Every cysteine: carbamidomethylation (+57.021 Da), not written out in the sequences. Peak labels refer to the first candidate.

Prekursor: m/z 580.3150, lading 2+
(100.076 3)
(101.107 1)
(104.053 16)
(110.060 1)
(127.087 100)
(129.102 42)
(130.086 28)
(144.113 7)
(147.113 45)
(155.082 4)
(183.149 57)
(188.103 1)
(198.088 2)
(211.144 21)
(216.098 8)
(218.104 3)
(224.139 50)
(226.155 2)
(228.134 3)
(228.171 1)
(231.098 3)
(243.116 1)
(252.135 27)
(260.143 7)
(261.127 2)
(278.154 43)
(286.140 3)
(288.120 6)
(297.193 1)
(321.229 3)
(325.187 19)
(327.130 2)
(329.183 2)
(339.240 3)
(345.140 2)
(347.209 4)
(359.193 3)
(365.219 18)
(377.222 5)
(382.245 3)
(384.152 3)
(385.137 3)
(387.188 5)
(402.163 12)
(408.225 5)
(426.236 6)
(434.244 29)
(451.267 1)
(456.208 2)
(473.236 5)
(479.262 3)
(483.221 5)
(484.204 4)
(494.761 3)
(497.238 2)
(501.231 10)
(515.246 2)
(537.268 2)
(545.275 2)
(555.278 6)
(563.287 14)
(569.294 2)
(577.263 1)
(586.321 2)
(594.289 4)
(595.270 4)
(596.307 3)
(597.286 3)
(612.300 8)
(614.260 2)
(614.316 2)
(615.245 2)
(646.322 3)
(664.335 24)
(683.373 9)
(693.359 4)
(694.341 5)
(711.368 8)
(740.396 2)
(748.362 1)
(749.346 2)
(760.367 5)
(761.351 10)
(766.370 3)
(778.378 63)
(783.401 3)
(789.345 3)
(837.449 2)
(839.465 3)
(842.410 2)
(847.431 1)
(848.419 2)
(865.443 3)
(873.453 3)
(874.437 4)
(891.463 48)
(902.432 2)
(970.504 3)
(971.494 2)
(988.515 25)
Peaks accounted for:
* 147.113 = y1 +K
* 278.154 = y2 +M
* 377.222 = y3 +V
* 434.244 = y4 +G
* 563.287 = y5 +E
* 664.335 = y6 +T
* 778.378 = y7 +N
* 891.463 = y8 +L
* 988.515 = y9 +P
* 494.761 = y9^2
* 382.245 = b3 +[Carbamyl]-KPL
* 783.401 = b7
* 129.102 = y1-18
* 130.086 = y1-17
* 260.143 = y2-18
* 261.127 = y2-17
* 545.275 = y5-18
* 646.322 = y6-18
* 760.367 = y7-18
* 761.351 = y7-17
* 873.453 = y8-18
* 874.437 = y8-17
* 970.504 = y9-18
* 971.494 = y9-17
* 252.135 = b2-17
* 365.219 = b3-17
* 479.262 = b4-17
* 766.370 = b7-17
* 865.443 = b8-17
* 144.113 = a1
* 183.149 = internal PL-28
* 188.103 = internal NT-28
* 198.088 = internal NT-18
* 211.144 = internal PL
* 216.098 = internal NT
* 228.134 = internal LN
* 231.098 = internal TE
* 286.140 = internal EGV
* 288.120 = internal TEG
* 325.187 = internal PLN
* 327.130 = internal NTE-18
* 329.183 = internal LNT
* 345.140 = internal NTE
* 387.188 = internal TEGV
* 402.163 = internal NTEG
* 426.236 = internal PLNT
* 555.278 = internal PLNTE
* 612.300 = internal PLNTEG
* 101.107 = Imm-K
* 104.053 = Imm-M
Rank 1: [Carbamyl]-KPLNTEGVMK [99%]
Error: +7.5 ppm; Bonds covered: 9 of 9; Source protein: Coagulation factor XIII A chain (F13A1, P00488); Organism: Homo sapiens; Observed mass: 1158.615 Da; Stretches of unproven order: none

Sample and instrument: Organism of origin: Homo sapiens. Recorded for this sample: clinical group: histologically normal; time: adult; material: platelets; extract: basic reversed-phase peptide fractionation; method: basic reversed-phase fractionation, LTQ Orbitrap Velos; fraction: 17. Protein cleavage by trypsin. Method used for fragmentation: HCD.